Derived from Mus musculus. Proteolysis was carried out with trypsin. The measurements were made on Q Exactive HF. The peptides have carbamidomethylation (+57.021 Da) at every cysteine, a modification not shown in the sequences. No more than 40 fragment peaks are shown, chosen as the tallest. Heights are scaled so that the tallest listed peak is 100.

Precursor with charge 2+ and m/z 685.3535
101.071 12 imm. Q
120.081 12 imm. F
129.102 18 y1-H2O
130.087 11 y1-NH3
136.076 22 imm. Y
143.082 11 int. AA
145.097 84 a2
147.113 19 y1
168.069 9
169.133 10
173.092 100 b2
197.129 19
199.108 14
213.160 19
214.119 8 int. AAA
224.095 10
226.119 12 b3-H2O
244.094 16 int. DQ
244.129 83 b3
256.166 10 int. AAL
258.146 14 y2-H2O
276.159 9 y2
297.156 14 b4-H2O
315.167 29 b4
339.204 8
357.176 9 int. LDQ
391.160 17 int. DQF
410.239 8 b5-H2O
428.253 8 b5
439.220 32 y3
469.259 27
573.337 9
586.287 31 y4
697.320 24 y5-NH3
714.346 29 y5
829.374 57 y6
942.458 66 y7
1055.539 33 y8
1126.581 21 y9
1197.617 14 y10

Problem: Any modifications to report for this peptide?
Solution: Nope.

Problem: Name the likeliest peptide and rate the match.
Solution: TAAALLDQFYEK
Chance of being right: 99%

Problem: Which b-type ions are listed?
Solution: b2, b3, b4 and b5.